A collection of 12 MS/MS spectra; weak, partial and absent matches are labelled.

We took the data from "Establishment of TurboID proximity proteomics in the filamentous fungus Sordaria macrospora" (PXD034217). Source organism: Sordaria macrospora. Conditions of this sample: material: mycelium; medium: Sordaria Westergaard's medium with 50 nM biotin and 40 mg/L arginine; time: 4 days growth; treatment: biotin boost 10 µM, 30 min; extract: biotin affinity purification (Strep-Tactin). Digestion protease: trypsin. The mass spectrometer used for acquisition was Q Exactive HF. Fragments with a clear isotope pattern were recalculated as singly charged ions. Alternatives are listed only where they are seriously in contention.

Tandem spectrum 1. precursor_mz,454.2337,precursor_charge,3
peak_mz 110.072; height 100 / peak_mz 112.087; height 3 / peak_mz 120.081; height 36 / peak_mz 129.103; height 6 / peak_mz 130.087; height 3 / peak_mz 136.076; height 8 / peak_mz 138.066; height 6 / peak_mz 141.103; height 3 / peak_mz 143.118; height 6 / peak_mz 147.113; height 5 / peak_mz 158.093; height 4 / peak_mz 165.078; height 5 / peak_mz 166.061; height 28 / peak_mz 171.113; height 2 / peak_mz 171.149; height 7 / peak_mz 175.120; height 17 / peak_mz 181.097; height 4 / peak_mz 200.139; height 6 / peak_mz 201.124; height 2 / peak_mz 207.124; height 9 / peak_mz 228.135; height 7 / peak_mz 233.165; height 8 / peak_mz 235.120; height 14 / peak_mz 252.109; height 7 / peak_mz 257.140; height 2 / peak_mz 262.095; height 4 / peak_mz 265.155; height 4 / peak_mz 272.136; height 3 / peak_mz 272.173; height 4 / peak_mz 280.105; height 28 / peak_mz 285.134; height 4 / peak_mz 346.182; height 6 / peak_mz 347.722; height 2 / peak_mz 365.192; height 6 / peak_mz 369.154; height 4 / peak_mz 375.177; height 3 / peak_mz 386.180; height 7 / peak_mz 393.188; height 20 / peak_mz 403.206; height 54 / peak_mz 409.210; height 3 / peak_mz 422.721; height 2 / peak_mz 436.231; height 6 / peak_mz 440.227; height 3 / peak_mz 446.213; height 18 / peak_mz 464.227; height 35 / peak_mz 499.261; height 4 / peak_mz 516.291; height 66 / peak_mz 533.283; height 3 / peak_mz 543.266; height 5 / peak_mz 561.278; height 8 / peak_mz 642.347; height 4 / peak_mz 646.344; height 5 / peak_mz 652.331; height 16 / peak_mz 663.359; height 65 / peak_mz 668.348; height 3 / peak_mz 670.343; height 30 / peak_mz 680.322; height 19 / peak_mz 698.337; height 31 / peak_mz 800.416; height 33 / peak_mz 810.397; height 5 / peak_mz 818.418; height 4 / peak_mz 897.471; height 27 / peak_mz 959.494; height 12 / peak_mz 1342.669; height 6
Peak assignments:
ion	m/z
y1 +R	175.120
y3 +GN	346.182
y4 +G	403.206
y5 +I	516.291
y6 +F	663.359
y7 +H	800.416
y8 +P	897.471
b1 +[+27.9949]-H	166.061
b2 +N	280.105
b3 +L	393.188
b4 +A	464.227
b5 +P	561.278
b6 +H	698.337
y1-NH3	158.093
y2-NH3	272.136
y4-NH3	386.180
y5-NH3	499.261
b2-H2O	262.095
b3-H2O	375.177
b4-H2O	446.213
b5-H2O	543.266
b6-H2O	680.322
a1	138.066
a2	252.109
a3	365.192
a4	436.231
a5	533.283
a6	670.343
int IG-CO	143.118
int IG	171.113
int NL-CO	200.139
int PH-CO	207.124
int NL	228.135
int PH	235.120
int HF-CO	257.140
int HF	285.134
imm(H)	110.072
imm(R-NH3)	112.087
imm(F)	120.081
Hits: {"[+27.9949]-HNLAPHFIGGNR": "90%"}

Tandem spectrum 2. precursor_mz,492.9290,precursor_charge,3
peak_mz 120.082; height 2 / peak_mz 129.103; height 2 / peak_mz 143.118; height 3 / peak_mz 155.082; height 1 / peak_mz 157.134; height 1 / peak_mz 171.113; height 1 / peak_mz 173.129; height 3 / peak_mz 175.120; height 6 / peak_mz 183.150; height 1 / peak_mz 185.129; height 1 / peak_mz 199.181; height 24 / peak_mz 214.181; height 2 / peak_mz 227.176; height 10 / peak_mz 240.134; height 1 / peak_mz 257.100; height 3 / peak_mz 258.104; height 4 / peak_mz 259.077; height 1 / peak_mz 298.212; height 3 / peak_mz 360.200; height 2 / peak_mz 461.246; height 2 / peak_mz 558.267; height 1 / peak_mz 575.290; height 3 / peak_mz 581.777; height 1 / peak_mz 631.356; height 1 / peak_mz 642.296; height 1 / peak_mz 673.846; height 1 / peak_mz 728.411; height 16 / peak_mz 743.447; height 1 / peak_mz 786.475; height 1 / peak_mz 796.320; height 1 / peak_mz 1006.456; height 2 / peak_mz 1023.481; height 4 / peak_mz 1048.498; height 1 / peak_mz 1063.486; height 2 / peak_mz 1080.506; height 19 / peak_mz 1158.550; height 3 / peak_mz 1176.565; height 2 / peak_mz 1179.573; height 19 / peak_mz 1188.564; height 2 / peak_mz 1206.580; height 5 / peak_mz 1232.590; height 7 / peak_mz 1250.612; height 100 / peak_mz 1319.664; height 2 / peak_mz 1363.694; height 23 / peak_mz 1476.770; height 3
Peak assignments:
ion	m/z
y1 +R	175.120
y3 +GQ	360.200
y4 +T	461.246
y5 +N	575.290
y9	1023.481
y10 +G	1080.506
y11 +V	1179.573
y12 +A	1250.612
y13 +L	1363.694
b2 +LL	227.176
b3 +A	298.212
y5-NH3	558.267
y7-NH3	796.320
y9-NH3	1006.456
y10-NH3	1063.486
y11-NH3++	581.777
y12-H2O	1232.590
a2	199.181
parent	1476.770
int AV-CO	143.118
int GP	155.082
int LA-CO	157.134
int AV	171.113
int LA	185.129
Hits: {"LLAVGPLSENTGQR, carrying a sodium ion in place of a proton (+21.982 Da) at an undetermined site": "90%"}

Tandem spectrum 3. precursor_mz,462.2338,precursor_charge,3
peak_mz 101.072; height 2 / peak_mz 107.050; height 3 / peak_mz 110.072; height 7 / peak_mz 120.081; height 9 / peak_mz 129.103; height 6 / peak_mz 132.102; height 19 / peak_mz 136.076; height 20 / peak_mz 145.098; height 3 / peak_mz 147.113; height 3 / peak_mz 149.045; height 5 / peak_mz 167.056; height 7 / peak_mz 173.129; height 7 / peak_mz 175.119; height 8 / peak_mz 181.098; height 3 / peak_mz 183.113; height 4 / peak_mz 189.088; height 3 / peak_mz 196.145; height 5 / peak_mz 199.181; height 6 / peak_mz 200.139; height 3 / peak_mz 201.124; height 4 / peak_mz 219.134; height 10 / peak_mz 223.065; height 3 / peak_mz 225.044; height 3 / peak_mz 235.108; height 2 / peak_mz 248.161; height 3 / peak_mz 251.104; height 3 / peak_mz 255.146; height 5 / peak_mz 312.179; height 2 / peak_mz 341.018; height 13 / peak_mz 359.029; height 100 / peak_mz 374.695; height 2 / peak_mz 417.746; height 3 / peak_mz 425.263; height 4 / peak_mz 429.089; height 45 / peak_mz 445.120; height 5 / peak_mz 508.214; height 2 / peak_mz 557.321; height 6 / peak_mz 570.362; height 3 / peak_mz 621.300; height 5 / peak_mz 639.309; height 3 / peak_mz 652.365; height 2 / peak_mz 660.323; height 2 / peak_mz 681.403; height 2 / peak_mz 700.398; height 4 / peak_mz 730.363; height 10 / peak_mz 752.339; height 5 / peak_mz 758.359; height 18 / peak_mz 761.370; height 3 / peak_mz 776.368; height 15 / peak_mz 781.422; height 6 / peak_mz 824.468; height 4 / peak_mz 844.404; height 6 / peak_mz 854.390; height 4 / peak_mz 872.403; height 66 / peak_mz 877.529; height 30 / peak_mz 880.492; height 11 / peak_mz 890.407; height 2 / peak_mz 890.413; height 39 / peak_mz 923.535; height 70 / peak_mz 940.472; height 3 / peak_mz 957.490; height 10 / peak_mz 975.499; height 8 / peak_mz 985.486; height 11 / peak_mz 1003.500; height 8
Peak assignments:
ion	m/z
y1 +L	132.102
y2 +S	219.134
b6	639.309
b7 +H	776.368
b8 +N	890.413
b9 +L	1003.500
y2-H2O	201.124
b5-H2O	508.214
b6-H2O	621.300
b7-H2O	758.359
b8-H2O	872.403
b9-H2O	985.486
a9	975.499
imm(H)	110.072
imm(Y)	136.076
Hits: {"ETSHALHNLYSL": "99%"}

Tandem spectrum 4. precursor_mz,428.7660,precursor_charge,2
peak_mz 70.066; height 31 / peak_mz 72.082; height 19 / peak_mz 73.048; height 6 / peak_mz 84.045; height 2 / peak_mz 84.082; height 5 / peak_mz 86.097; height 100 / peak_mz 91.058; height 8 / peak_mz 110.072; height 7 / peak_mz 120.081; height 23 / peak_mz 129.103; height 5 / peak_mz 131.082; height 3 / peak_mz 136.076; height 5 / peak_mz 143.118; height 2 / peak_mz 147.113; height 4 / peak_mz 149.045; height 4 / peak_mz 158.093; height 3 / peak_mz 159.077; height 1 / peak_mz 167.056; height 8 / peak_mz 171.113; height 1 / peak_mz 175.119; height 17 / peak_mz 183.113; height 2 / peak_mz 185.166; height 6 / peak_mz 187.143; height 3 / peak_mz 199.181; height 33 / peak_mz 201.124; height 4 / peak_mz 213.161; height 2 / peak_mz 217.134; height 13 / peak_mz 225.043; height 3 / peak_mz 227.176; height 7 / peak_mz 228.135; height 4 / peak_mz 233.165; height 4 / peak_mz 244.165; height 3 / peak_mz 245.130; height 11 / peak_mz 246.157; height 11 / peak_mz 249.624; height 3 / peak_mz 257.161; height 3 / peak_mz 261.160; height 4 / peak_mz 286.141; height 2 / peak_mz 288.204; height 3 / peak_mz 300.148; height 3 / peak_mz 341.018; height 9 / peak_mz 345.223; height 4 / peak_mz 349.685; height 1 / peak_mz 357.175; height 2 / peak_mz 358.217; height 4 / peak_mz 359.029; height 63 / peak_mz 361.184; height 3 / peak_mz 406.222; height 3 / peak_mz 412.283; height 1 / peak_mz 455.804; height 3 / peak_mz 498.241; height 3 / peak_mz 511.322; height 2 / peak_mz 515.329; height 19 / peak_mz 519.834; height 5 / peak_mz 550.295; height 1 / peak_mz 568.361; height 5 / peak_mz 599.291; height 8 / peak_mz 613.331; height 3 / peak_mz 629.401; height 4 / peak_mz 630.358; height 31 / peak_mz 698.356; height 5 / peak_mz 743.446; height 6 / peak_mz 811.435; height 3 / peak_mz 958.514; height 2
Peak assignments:
ion	m/z
y1 +R	175.119
y5	630.358
y6 +L	743.446
b2 +LL	227.176
y1-NH3	158.093
y5-NH3	613.331
a2	199.181
imm(L/I)	86.097
Hits: {"LLLIS[+27.9949]NR": "55%", "something unlisted": "45%"}

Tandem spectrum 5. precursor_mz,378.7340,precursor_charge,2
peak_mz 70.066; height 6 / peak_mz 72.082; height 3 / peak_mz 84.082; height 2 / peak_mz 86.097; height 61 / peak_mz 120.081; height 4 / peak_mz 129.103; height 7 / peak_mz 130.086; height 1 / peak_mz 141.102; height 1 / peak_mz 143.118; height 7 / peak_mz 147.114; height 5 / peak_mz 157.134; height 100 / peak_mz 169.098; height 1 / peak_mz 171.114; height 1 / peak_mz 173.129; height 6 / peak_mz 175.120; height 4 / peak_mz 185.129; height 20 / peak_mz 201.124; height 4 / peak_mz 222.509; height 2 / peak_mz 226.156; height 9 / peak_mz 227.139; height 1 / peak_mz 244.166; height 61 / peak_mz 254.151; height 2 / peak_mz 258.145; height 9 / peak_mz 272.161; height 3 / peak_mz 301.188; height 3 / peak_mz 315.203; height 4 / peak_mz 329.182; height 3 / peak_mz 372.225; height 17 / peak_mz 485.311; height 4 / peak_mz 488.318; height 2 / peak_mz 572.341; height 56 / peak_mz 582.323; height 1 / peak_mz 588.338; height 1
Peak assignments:
ion	m/z
y1 +K	147.114
y2 +P	244.166
y3 +A	315.203
y4 +G	372.225
y5 +L	485.311
y6 +S	572.341
b2 +AI	185.129
b3 +S	272.161
y1-H2O	129.103
y1-NH3	130.086
y2-H2O	226.156
y2-NH3	227.139
b3-H2O	254.151
a2	157.134
int AP-CO	141.102
int LG-CO	143.118
int AP	169.098
int LG	171.114
int IS-CO	173.129
int IS	201.124
int SLG	258.145
int SLGA	329.182
imm(P)	70.066
imm(K-NH3)	84.082
imm(L/I)	86.097
Hits: {"AISLGAPK": "99%"}

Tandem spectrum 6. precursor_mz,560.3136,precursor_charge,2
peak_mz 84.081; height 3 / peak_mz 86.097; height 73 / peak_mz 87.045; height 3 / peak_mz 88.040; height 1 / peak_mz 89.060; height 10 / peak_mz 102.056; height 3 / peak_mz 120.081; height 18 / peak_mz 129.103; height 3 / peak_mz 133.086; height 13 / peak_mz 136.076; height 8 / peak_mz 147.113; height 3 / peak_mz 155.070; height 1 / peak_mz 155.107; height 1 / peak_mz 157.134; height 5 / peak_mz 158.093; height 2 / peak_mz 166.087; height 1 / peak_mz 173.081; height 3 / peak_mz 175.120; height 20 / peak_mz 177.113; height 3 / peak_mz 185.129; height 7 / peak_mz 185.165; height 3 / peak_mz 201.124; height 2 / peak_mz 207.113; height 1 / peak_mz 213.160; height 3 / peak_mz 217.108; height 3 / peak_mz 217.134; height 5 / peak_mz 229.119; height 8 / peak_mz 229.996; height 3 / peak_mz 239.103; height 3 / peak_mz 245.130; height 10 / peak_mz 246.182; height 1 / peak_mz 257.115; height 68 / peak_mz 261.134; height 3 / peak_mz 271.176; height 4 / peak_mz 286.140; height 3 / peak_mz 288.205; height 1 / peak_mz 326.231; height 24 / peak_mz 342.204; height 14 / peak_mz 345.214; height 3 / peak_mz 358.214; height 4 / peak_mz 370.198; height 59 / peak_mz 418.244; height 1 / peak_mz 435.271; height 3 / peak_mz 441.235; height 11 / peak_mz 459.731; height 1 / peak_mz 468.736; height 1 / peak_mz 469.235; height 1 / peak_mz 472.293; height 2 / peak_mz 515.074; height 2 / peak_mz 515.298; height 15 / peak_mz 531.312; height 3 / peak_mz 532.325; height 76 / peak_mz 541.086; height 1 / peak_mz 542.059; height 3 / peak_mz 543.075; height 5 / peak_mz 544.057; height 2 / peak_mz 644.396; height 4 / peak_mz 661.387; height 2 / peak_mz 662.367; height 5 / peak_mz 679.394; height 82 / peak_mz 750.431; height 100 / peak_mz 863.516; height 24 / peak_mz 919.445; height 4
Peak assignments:
ion	m/z
y1 +R	175.120
y2 +L	288.205
y3 +F	435.271
y4 +P	532.325
y5 +F	679.394
y6 +A	750.431
y7 +L	863.516
b2 +[+27.9949]-EV	257.115
b3 +L	370.198
b4 +A	441.235
y1-NH3	158.093
y2-NH3	271.176
y3-NH3	418.244
y4-NH3	515.298
y5-NH3	662.367
b2-H2O	239.103
a2	229.119
a3	342.204
int LA-CO	157.134
int LA	185.129
int VL-CO	185.165
int VL	213.160
int FP-CO	217.134
int FP	245.130
int PFL	358.214
imm(L/I)	86.097
imm(E)	102.056
imm(F)	120.081
Hits: {"[+27.9949]-EVLAFPFLR": "90%"}

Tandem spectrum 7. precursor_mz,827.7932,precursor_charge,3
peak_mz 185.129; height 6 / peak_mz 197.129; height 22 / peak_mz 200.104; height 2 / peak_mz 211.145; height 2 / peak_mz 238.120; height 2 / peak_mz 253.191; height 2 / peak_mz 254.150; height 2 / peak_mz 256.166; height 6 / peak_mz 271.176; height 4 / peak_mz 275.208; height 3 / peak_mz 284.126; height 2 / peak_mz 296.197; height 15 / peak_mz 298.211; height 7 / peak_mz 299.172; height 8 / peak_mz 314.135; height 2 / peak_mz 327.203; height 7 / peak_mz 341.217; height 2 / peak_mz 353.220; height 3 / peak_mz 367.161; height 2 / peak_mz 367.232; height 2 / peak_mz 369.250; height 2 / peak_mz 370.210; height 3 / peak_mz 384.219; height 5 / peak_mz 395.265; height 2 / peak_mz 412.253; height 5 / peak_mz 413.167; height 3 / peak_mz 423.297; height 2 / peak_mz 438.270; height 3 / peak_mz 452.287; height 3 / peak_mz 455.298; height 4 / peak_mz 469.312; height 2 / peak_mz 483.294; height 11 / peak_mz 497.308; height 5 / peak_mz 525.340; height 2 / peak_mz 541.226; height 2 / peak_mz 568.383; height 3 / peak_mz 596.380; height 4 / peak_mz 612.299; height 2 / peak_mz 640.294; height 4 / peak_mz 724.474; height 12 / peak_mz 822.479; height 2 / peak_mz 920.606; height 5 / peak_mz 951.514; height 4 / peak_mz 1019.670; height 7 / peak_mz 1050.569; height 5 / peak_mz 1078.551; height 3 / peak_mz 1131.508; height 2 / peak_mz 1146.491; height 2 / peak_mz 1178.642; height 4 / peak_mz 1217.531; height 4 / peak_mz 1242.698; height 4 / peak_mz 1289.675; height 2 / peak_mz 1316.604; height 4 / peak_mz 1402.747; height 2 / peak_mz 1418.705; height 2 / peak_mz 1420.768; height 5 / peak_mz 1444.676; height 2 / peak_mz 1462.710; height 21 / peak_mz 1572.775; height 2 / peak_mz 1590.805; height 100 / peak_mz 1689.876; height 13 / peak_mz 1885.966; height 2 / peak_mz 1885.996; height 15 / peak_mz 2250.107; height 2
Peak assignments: none made
Hits: no reliable match

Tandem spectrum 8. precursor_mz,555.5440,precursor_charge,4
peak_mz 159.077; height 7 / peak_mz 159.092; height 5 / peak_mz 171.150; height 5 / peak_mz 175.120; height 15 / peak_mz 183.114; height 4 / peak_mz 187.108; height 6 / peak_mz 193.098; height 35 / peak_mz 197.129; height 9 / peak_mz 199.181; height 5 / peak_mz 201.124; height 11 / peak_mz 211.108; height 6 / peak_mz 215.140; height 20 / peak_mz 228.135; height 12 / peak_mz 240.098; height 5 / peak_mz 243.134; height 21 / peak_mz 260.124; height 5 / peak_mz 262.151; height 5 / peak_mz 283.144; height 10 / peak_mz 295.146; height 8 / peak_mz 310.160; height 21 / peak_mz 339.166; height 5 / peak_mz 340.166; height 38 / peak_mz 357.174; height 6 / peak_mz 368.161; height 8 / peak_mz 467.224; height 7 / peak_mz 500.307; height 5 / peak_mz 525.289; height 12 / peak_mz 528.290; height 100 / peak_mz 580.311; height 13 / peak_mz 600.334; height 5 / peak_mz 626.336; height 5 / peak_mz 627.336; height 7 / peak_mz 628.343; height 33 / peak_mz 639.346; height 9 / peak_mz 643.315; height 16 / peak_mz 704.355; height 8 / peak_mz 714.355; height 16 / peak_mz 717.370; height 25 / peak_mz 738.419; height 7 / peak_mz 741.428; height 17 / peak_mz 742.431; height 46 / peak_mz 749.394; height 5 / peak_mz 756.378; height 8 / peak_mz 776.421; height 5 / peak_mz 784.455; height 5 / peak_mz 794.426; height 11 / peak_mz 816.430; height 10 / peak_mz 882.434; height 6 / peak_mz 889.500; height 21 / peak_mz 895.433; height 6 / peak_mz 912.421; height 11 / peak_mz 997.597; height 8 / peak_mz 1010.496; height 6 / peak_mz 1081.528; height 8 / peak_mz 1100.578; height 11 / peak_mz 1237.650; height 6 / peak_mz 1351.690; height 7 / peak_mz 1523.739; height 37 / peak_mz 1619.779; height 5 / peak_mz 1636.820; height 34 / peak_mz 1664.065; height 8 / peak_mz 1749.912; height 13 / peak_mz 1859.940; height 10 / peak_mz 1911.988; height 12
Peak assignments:
ion	m/z
y1 +R	175.120
y3 +YE	467.224
y4 +L	580.311
y5 +H	717.370
y6 +V	816.430
y9 +GNI	1100.578
y10 +H	1237.650
y11 +N	1351.690
y13 +GD	1523.739
y14 +L	1636.820
y15 +L	1749.912
b2 +IE	243.134
b17+++	639.346
y14-NH3	1619.779
y16-H2O	1859.940
a2	215.140
Hits: {"IEVQLLGDNHGNIVHLYER": "99%"}

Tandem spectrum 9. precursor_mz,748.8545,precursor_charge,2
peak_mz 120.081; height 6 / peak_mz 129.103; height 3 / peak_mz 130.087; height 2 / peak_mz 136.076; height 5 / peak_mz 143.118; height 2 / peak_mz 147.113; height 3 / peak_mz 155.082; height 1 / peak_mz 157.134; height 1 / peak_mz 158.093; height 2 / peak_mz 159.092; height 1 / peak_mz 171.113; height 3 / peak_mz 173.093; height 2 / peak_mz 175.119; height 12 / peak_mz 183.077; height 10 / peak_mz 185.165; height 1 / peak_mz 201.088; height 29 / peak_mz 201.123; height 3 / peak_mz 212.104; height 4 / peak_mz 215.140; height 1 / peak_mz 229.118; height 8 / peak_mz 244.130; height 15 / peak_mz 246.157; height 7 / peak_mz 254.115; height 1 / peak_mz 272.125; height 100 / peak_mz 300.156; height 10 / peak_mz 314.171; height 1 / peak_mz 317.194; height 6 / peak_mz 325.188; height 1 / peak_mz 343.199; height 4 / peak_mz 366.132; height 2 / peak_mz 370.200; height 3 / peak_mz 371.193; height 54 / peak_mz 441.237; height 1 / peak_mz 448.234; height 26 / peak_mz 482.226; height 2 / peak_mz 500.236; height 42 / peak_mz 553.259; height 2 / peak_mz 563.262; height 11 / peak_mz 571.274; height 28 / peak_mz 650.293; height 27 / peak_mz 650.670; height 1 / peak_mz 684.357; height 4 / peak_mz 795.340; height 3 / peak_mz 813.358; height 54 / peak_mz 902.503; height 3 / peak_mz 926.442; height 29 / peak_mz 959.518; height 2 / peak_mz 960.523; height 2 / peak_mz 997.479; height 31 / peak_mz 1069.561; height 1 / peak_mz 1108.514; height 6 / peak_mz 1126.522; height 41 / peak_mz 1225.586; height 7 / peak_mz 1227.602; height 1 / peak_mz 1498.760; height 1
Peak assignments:
ion	m/z
y1 +R	175.119
y2 +A	246.157
y3 +A	317.194
y4 +M	448.234
y5 +D	563.262
y6 +S	650.293
y7 +Y	813.358
y8 +L	926.442
y9 +A	997.479
y10 +E	1126.522
y11 +V	1225.586
b2 +[+27.9949]-TA	201.088
b3 +A	272.125
b4 +V	371.193
b5 +E	500.236
b6 +A	571.274
b7 +L	684.357
y1-NH3	158.093
y7-H2O	795.340
y10-H2O	1108.514
b2-H2O	183.077
b3-H2O	254.115
b5-H2O	482.226
b6-H2O	553.259
a2	173.093
a3	244.130
a4	343.199
int AV-CO	143.118
int AV	171.113
int VE-CO	201.123
int VE	229.118
int AVE	300.156
int EAL	314.171
int YSD	366.132
imm(Y)	136.076
Hits: {"[+27.9949]-TAAVEALYSDMAAR": "90%"}

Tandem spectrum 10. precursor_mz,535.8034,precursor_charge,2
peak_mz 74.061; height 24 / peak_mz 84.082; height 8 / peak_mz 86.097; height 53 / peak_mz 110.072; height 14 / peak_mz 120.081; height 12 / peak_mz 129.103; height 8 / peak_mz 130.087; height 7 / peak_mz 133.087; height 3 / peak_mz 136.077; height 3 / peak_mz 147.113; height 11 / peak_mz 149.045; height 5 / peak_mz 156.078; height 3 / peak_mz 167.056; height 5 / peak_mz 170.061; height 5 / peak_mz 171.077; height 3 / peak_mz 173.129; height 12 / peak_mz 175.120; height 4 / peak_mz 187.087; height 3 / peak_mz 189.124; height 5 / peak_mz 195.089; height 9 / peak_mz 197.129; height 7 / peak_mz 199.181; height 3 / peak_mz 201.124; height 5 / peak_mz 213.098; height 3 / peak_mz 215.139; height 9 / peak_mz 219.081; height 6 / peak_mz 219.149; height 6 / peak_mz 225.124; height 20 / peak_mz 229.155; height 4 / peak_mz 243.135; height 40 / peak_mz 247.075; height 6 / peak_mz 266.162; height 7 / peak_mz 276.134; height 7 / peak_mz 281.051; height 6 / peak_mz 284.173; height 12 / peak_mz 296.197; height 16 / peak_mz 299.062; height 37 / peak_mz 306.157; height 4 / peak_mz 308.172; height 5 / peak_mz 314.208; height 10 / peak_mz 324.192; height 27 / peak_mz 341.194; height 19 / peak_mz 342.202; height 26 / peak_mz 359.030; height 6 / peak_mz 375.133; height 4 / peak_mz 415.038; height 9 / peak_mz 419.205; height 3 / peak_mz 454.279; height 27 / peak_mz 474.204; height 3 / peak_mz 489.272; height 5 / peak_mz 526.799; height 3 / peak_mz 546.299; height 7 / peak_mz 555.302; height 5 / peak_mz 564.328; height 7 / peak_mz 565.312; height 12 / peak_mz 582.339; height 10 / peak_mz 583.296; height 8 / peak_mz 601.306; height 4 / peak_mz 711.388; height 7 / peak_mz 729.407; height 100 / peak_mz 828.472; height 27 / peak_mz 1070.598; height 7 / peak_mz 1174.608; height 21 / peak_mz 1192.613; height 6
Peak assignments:
ion	m/z
y1 +K	147.113
y2 +H	284.173
y3 +G	341.194
y4 +L	454.279
y5 +Q	582.339
y6 +F	729.407
y7 +V	828.472
b2 +[+27.9949]-LT	243.135
b3 +V	342.202
b4 +F	489.272
y1-H2O	129.103
y1-NH3	130.087
y2-H2O	266.162
y5-NH3	565.312
b2-H2O	225.124
b3-H2O	324.192
a2	215.139
a3	314.208
parent-H2O++	526.799
parent	1070.598
int TV-CO	173.129
int GH	195.089
int TV	201.124
int FQ	276.134
int LGH	308.172
imm(T)	74.061
imm(K-NH3)	84.082
imm(L/I)	86.097
imm(H)	110.072
imm(F)	120.081
Hits: {"[+27.9949]-LTVFQLGHK": "85%", "something unlisted": "15%"}

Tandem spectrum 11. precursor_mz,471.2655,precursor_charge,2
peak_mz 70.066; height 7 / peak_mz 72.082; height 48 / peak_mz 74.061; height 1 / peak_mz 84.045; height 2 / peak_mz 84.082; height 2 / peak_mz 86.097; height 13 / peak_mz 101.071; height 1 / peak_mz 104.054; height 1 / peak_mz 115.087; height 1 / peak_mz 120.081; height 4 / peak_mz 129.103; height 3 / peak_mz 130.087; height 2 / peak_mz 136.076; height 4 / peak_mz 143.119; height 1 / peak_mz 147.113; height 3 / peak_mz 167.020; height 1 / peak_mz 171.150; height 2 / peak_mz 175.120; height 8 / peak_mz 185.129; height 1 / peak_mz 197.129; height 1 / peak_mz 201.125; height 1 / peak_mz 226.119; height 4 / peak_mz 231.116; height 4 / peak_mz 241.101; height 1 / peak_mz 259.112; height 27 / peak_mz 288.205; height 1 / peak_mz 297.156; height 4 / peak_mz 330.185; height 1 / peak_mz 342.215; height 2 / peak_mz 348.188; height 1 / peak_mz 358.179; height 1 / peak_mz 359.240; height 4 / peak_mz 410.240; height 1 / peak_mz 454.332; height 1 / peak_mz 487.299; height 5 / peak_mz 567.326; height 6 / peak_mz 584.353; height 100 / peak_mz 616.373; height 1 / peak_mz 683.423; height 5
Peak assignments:
ion	m/z
y1 +R	175.120
y2 +L	288.205
y3 +A	359.240
y4 +Q	487.299
y5 +P	584.353
y6 +V	683.423
y6++	342.215
b2 +[+27.9949]-MV	259.112
b3 +V	358.179
y5-NH3	567.326
b2-H2O	241.101
a2	231.116
a3	330.185
int AL	185.129
int VP	197.129
int PQ	226.119
int PQA	297.156
int PQAL	410.240
imm(P)	70.066
imm(V)	72.082
imm(Q-NH3)	84.045
imm(L/I)	86.097
imm(Q)	101.071
imm(M)	104.054
Hits: {"[+27.9949]-MVVPQALR": "80%", "something unlisted": "20%"}

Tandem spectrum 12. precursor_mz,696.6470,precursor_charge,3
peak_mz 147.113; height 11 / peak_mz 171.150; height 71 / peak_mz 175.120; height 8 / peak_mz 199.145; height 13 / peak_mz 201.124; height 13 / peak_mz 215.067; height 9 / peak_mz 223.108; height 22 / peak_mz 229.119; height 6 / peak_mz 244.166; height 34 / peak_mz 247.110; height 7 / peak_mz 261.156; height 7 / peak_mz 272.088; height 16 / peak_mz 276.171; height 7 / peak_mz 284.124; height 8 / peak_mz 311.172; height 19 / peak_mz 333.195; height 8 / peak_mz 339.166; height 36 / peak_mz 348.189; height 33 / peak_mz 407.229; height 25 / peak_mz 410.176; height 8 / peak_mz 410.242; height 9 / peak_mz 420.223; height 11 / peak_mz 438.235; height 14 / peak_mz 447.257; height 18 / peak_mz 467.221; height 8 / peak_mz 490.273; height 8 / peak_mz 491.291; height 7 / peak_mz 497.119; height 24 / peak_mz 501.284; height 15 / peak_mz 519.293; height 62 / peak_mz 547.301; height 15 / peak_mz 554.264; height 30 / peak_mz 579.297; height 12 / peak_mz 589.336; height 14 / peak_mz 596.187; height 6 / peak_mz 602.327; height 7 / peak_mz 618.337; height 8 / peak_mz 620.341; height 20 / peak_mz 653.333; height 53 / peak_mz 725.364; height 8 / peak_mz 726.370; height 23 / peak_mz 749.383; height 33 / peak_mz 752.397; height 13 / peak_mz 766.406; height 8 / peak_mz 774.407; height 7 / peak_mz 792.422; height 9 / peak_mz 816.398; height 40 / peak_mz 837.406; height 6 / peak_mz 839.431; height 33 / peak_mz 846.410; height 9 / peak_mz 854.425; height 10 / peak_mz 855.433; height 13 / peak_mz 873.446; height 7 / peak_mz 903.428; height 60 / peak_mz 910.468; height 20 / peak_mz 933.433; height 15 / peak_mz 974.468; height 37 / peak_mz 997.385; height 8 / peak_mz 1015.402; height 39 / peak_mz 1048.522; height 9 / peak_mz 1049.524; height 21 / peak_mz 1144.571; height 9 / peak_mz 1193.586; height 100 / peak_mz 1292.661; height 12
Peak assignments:
ion	m/z
y1 +K	147.113
y2 +P	244.166
y3 +Y	407.229
y4 +M[+15.9949]	554.264
y5 +V	653.333
y6 +Y	816.398
y7 +S	903.428
y8 +A	974.468
b2 +KF	276.171
b3 +G	333.195
b4 +S	420.223
b5 +V	519.293
b6 +T	620.341
b7 +E	749.383
b9 +C[+47.9847]D	1015.402
y5-CH4SO	589.336
y6-CH4SO	752.397
y7-CH4SO	839.431
y8-CH4SO	910.468
b5-H2O	501.284
b6-H2O	602.327
b9-H2O	997.385
int VT	201.124
int VM[+15.9949]	247.110
int YVM[+15.9949]	410.176
int TEC[+47.9847]D	497.119
Hits: {"KFGSVTEC[+47.9847]DVASYVM[+15.9949]YPK": "90%"}